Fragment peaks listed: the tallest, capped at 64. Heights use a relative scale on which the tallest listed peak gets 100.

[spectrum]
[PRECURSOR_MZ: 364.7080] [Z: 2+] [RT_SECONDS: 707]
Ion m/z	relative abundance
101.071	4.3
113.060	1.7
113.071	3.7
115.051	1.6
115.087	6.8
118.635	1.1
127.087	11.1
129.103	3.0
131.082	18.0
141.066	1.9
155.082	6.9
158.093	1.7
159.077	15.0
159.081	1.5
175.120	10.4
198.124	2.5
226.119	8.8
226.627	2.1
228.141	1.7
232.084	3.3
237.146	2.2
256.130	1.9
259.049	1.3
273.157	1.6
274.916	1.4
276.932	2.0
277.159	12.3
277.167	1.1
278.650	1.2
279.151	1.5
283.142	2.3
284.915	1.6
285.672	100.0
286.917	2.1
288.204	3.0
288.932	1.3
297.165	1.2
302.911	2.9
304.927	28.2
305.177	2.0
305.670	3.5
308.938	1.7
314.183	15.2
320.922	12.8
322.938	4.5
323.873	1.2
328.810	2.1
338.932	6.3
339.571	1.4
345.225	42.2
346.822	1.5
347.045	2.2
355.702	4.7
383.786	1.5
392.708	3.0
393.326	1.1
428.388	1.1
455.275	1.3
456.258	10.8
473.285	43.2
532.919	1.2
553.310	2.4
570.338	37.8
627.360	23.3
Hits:
1. TGPQGIR (confidence 0.99)
Modifications: none; Elemental formula: C30H53N11O10; Calculated monoisotopic mass: 727.3977 Da; Precursor error: +5.2 ppm; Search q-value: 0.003; Neutral mass: 727.401 Da; Residues the ladder does not order: none
Fragment matches: 175.120 y1; 288.204 y2; 345.225 y3; 473.285 y4; 237.146 y4^2; 570.338 y5; 285.672 y5^2; 627.360 y6; 314.183 y6^2; 159.077 b2; 256.130 b3; 158.093 y1-NH3; 455.275 y4-H2O; 456.258 y4-NH3; 553.310 y5-NH3; 277.159 y5-NH3^2; 305.670 y6-NH3^2; 141.066 b2-H2O; 131.082 a2; 355.702 prec-H2O^2; 127.087 internal GP-CO; 155.082 internal GP; 198.124 internal PQ-CO; 226.119 internal PQ; 283.142 internal GPQ; 101.071 immonium Q

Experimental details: Sample conditions: organism: Panthera leo; material: bone; setting: modern museum specimen; extract: ammonium bicarbonate extraction, trypsin digestion. The digesting enzyme was trypsin. Instrument used: Orbitrap Exploris 480. Fragmentation used: HCD.